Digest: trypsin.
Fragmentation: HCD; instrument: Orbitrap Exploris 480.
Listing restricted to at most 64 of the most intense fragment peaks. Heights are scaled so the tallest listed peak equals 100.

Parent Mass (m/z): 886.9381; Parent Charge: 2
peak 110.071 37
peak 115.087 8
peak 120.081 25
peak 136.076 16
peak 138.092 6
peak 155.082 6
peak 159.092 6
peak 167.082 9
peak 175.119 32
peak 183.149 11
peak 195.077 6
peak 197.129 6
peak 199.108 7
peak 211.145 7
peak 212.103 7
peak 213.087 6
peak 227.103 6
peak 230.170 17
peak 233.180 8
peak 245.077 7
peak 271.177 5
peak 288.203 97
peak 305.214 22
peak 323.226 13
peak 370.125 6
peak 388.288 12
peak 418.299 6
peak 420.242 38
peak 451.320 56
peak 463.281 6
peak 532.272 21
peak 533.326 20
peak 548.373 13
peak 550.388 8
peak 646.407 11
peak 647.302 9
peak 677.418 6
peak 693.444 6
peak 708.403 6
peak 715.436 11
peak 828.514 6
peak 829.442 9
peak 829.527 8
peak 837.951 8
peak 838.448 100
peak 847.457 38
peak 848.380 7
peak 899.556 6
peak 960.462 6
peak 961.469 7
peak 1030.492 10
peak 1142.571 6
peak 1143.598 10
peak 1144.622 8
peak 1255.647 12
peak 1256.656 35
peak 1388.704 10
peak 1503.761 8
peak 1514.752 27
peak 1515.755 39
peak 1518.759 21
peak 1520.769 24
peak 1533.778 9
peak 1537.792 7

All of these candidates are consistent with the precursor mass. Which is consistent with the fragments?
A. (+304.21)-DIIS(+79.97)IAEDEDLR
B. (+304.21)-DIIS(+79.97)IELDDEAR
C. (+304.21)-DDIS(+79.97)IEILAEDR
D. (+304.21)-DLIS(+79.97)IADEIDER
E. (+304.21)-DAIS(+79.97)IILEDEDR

A, (+304.21)-DIIS(+79.97)IAEDEDLR.

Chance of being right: 99%
Assigned peaks: 288.203 -> y2; 420.242 -> b1; 175.119 -> y1; 305.214 -> tag ion; 532.272 -> y4; 533.326 -> b2; 1255.647 -> y11-H3PO4; 646.407 -> b3; 715.436 -> b4-H3PO4; 647.302 -> y5; 837.951 -> precursor-H3PO4++; 1142.571 -> y10-H3PO4; 960.462 -> y8; 899.556 -> b6-H3PO4; 828.514 -> b5-H3PO4; 271.177 -> y2-NH3